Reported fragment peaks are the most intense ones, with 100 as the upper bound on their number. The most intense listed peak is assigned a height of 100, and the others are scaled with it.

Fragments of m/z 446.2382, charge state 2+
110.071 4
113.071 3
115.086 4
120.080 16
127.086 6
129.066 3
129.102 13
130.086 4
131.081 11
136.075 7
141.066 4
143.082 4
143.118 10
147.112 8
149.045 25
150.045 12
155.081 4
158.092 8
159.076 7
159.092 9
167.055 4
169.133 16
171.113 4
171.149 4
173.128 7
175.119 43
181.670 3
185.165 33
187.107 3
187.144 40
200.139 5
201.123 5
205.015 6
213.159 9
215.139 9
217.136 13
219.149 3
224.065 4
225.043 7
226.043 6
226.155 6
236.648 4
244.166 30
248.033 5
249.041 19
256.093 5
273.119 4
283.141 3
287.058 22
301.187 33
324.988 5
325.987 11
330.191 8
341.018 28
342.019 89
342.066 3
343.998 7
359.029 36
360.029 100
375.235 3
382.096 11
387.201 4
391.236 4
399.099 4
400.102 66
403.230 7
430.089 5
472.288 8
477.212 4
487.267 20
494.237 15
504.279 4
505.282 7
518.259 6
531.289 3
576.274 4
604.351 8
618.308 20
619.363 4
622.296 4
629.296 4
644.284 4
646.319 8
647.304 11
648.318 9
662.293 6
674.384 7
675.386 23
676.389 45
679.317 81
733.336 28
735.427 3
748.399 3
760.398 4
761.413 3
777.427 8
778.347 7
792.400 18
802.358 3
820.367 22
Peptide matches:
1) VLGQGFDR (almost certain)
Mods: none
Calculated monoisotopic mass: 890.4610 Da
Mass error: +0.9 ppm
Backbone bonds with an ion: 5 of 7
Protein match: Trk system potassium uptake protein TrkA (ceoB, I6XF25)
Residues: 48-55
Peak annotations: immonium F (120.080); y1-NH3 (158.092); y1 (175.119); a2 (185.165); b2 (213.159); y2-NH3 (273.119); y4-NH3 (477.212); y4 (494.237); y5 (622.296); y6-NH3 (662.293); y6 (679.317); y7 (792.400)
Likely interfering peptide: ASDMWGPK [z=2] - y1 (147.112); b2 (159.076); y2 (244.166); y3 (301.187); y4 (487.267); y5 (618.308); y6 (733.336); y7 (820.367)

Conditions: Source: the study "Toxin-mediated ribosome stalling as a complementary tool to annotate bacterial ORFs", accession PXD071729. Sample source (organism): Mycobacterium tuberculosis H37Rv. For digestion, trypsin was used. Tandem mass spectra were obtained on Orbitrap Eclipse.